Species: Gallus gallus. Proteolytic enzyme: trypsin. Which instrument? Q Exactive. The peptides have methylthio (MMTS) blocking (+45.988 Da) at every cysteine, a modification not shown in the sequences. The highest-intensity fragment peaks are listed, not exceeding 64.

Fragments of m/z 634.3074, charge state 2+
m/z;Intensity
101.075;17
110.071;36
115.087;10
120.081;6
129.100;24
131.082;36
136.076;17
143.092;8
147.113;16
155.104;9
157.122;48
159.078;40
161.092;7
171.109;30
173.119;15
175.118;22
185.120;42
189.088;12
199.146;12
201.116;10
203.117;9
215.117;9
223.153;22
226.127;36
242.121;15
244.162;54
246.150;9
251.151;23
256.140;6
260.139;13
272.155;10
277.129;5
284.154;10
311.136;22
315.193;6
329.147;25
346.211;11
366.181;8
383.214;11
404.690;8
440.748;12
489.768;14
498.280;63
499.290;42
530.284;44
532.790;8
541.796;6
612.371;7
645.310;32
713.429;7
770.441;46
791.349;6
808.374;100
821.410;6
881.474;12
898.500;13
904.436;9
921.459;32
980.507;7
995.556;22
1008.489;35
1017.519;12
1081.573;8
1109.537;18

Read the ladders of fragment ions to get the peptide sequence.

A precursor at m/z 634.3074 with charge 2+ means a neutral mass of 1266.600 Da.

In the y series, reading runs from the C-terminus and begins at water plus a proton (19.018):
y1 175.118: +156.100 = R
y3 383.214: +208.096 = tentatively A + H, order unknown
y4 530.284: +147.070 = F
y5 645.310: +115.026 = D
y6 808.374: +163.064 = Y
y7 921.459: +113.085 = L/I
y8 1008.489: +87.030 = S
y9 1109.537: +101.048 = T
Step from the last y ion to MH+: 158.07 = tentatively A + S, or G + T, order unknown

These singly charged ions give only part of the sequence: [158.07 Da]TSLYDF[208.096 Da]R. L = Leu or Ile.

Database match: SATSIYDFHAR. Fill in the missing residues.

SA accounts for the 158.07 gap (calc. 158.069).
HA accounts for the 208.096 gap (calc. 208.096).
Whole peptide: calculated 1266.599 Da, measured 1266.600.

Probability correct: 0.99
Annotation:
175.118,y1
383.214,y3
530.284,y4
645.310,y5
808.374,y6
404.690,y6(2+)
921.459,y7
1008.489,y8
1109.537,y9
159.078,b2
791.349,y6-NH3
904.436,y7-NH3
329.147,b4-H2O
131.082,a2
110.071,immonium H
120.081,immonium F
136.076,immonium Y